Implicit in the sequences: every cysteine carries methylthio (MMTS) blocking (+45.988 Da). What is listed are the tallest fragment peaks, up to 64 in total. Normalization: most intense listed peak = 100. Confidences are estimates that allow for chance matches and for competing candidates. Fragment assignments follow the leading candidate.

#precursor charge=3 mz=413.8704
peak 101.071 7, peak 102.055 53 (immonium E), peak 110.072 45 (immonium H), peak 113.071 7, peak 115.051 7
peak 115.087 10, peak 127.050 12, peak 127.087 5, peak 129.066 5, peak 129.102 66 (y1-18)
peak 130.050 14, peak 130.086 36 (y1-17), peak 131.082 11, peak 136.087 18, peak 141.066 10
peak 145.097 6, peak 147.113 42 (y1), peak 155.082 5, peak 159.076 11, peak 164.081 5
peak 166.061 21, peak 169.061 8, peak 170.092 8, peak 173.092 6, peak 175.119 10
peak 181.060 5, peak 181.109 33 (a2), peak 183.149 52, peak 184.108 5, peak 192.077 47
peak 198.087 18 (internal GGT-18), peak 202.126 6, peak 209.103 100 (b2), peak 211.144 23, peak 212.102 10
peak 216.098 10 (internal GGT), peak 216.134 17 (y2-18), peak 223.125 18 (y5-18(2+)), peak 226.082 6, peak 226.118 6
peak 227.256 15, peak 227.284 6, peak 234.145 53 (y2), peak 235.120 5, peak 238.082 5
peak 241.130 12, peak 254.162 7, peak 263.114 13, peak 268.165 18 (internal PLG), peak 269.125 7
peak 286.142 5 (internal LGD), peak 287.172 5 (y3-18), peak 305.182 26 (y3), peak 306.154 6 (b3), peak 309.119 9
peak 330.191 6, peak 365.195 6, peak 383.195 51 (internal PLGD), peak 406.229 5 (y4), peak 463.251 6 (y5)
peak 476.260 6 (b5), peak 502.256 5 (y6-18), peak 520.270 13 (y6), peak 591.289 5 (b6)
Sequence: AHPLGDEGGTASK (prob. 99%)
Mods: none; Mass error: +0.2 ppm; Explained intensity: 60%; Bond coverage: 10 of 12; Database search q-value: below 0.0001; Species: Homo sapiens

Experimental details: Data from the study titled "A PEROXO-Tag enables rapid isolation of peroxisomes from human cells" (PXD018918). The sample was prepared from Homo sapiens. Sample conditions: strain: HEK293T; material: whole-cell lysate; extract: none (whole-cell digest); pool: Control-PEROXO and HA-PEROXO cells combined, high pH fractionated. Digested with trypsin. Recorded on Q Exactive HF-X.